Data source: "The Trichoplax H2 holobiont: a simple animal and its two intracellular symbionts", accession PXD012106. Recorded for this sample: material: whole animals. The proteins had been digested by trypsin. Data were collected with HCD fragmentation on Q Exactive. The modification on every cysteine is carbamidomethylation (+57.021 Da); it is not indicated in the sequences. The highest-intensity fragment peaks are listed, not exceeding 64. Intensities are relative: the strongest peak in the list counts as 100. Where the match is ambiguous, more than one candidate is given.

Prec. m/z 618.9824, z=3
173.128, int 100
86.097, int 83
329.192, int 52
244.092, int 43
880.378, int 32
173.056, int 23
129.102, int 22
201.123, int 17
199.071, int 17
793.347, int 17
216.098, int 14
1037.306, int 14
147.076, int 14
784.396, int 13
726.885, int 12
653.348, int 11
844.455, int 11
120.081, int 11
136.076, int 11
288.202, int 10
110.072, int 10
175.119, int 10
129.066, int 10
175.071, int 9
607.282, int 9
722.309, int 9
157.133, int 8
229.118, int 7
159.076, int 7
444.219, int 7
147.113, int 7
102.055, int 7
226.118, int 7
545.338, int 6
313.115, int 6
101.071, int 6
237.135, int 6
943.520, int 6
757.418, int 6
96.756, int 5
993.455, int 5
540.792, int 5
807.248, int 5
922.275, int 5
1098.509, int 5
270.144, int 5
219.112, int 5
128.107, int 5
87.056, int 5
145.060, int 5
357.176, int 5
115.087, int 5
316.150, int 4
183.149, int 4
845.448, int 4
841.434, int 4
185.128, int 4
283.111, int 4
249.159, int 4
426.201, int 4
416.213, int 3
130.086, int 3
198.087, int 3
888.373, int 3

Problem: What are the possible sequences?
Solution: SSIDFPQHVSPDKEIR (confidence 99%)

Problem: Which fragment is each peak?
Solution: 175.119 y1, 288.202 y2, 545.338 y4, 757.418 y6, 844.455 y7, 943.520 y8, 540.792 y9^2, 653.348 y11^2, 726.885 y12^2, 784.396 y13^2, 175.071 b2, 1098.509 b10, 270.144 b3-H2O, 147.076 a2, 316.150 internal SID, 86.097 L/I immonium, 101.071 Q immonium, 102.055 E immonium, 110.072 H immonium, 120.081 F immonium